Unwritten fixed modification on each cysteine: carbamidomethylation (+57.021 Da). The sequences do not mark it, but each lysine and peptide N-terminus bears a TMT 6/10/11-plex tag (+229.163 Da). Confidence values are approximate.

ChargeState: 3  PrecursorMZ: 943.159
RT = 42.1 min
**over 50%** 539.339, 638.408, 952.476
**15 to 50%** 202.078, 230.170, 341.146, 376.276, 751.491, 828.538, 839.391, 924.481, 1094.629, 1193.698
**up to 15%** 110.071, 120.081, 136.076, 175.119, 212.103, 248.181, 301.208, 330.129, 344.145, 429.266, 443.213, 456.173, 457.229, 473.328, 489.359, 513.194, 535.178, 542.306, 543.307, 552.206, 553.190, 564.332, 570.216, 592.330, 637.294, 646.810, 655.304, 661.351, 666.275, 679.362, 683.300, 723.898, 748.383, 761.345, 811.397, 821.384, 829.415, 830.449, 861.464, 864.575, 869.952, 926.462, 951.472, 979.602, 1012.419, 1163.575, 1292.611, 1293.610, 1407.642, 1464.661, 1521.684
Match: AQYSCLPNEN[Deamidated]GGIVDDLIVYK, 99%
Formula: C120[13C]8H201N27[15N]2O40S; Bond coverage: 19 of 20; Order taken from the database: P7-N8
Peak annotations: b6 = 952.476; y3 = 638.408; y2 = 539.339; y1 = 376.276; b5 = 839.391; y4 = 751.491; intact tag = 230.170; y7 = 1094.629; a6 = 924.481; internal PNE = 341.146; y8 = 1193.698; internal PN = 212.103; b2 = 429.266; internal PNEN[Deamidated] = 456.173; a5 = 811.397; b4 = 679.362; internal VDD = 330.129; internal PNEN[Deamidated]GG = 570.216; b3 = 592.330; b12 = 1521.684; y5 = 864.575; y6 = 979.602; Imm-Y = 136.076; b9 13C = 1293.610; b9 = 1292.611; internal PNEN[Deamidated]G = 513.194; internal IVDD = 443.213; internal DDL = 344.145; b8 = 1163.575; b5-H2O = 821.384; b10 = 1407.642; b1 = 301.208; internal DDLI = 457.229; b4-H2O = 661.351; b11 = 1464.661; a3 = 564.332

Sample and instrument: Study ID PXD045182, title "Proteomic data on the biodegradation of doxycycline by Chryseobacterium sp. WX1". The material is from Chryseobacterium sp. P567. The sample: strain: WX1; material: cells; time: 24 h; medium: doxycycline degradation medium. The protein sample was treated with trypsin for digestion. Fragmentation was carried out by HCD, with Orbitrap Exploris 480 as the instrument.